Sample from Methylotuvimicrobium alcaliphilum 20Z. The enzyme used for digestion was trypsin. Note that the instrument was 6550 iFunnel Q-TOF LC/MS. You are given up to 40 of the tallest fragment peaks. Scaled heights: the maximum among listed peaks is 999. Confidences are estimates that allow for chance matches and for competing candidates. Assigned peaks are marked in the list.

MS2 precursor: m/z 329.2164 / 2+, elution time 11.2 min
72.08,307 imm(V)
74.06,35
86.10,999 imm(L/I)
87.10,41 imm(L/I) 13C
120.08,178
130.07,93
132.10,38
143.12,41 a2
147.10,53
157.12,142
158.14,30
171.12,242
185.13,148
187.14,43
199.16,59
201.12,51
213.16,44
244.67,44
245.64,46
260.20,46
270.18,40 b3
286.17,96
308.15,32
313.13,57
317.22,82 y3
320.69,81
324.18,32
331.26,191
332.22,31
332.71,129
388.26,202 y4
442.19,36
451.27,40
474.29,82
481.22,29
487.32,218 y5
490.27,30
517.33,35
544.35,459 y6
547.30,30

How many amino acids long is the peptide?
7 residues.

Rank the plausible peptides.
LGVALGK, probable, 90%

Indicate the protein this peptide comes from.
Elongation factor G (fusA, G4T3R0), residues 420 to 426.

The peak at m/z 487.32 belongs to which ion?
The m/z 487.32 peak is y5, meaning the last 5 residues (VALGK), charge 1+.